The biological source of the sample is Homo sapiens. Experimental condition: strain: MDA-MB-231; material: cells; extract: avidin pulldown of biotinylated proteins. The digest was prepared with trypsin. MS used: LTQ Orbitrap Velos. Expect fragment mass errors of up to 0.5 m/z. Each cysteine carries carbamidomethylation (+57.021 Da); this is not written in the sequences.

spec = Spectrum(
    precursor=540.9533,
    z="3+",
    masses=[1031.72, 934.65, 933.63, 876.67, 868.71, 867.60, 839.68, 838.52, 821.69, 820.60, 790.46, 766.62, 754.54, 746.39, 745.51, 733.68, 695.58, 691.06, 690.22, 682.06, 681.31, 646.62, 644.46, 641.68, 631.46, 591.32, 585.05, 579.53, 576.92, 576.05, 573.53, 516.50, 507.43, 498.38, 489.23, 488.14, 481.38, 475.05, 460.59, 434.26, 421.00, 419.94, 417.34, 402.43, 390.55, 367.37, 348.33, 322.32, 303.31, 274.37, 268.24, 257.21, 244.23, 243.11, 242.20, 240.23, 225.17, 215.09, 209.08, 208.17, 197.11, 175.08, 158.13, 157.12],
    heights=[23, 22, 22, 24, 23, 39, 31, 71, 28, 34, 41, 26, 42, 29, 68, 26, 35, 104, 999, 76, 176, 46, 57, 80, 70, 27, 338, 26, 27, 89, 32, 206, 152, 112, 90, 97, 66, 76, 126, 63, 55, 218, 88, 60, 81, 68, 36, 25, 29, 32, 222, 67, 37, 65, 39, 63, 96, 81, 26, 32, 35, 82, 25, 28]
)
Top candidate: (+26)-ESPLHGTQNTINKR 0.85; else anything else 0.15
Precursor error: +0.1 ppm; Cleavages seen: 11 of 13; Measured neutral mass: 1619.838 Da
Peak assignments: y1-H2O = 157.12 | y1 = 175.08 | a2 = 215.09 | b2-H2O = 225.17 | b2 = 243.11 | y2 = 303.31 | y10+++ = 390.55 | y3 = 417.34 | y12+++ = 460.59 | y8++ = 488.14 | y9-H2O++ = 507.43 | y9++ = 516.50 | y10-H2O++ = 576.05 | y10++ = 585.05 | y5 = 631.46 | y11++ = 641.68 | y12++ = 690.22 | y13++ = 733.68 | y6 = 745.51 | y6 isotope = 746.39 | b8 = 876.67 | y9 = 1031.72